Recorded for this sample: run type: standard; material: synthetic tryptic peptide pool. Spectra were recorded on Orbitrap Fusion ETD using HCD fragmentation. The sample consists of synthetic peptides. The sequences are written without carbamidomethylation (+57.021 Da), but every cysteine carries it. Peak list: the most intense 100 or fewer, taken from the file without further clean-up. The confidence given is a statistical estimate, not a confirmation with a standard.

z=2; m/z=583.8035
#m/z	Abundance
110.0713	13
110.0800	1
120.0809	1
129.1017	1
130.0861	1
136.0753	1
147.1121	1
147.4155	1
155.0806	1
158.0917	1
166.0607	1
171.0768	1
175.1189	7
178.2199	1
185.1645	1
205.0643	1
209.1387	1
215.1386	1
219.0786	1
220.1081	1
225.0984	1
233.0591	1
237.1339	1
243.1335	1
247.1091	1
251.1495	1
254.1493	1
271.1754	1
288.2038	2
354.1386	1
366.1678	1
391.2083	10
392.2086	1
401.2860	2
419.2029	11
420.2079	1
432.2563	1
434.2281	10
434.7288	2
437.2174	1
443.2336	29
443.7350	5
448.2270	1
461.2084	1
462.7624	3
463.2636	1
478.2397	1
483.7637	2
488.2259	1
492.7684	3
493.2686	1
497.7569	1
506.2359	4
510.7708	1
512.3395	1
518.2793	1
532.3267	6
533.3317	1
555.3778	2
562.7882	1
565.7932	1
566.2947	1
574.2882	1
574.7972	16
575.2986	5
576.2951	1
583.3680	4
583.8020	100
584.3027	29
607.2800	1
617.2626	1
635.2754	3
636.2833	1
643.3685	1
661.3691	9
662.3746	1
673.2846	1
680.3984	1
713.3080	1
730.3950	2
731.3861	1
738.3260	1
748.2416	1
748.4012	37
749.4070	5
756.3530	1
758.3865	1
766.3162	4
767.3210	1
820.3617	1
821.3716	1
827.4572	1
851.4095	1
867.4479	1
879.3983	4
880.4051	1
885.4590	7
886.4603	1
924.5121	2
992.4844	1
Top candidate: (pyro)-QAVHSEMLLR
Certainty: 0.99
Modified residues: cyclisation to pyroglutamate on the N-terminus | Chemical formula: C50H83N15O15S | Cleavages seen: 8 of 9
Assignments: y1 at 175.1189, y2 at 288.2038, y3 at 401.2860, y4 at 532.3267, y5 at 661.3691, y6 at 748.4012, y7 at 885.4590, y7++ at 443.2336, y8++ at 492.7684, b4 at 419.2029, b5 at 506.2359, b6 at 635.2754, b7 at 766.3162, b8 at 879.3983, b9 at 992.4844, y1-NH3 at 158.0917, y2-NH3 at 271.1754, y6-H2O at 730.3950, y7-H2O at 867.4479, y7-H2O++ at 434.2281, y8-H2O++ at 483.7637, b5-H2O at 488.2259, b6-H2O at 617.2626, a2 at 155.0806, a3 at 254.1493, a4 at 391.2083, a5 at 478.2397, a6 at 607.2800, a7 at 738.3260, a8 at 851.4095, precursor-H2O++ at 574.7972, precursor++ at 583.8020, int(VH-CO) at 209.1387, int(HS) at 225.0984, int(VH) at 237.1339, int(HSE) at 354.1386, int(SEML) at 461.2084, immonium H at 110.0713, a4 iso1 at 392.2086, b4 iso1 at 420.2079, y7-H2O++ iso1 at 434.7288, y7++ iso1 at 443.7350, y8++ iso1 at 493.2686, y4 iso1 at 533.3317, precursor-H2O++ iso1 at 575.2986, precursor++ iso1 at 584.3027, b6 iso1 at 636.2833, y5 iso1 at 662.3746, y6-H2O iso1 at 731.3861, y6 iso1 at 749.4070, b7 iso1 at 767.3210, b8 iso1 at 880.4051, y7 iso1 at 886.4603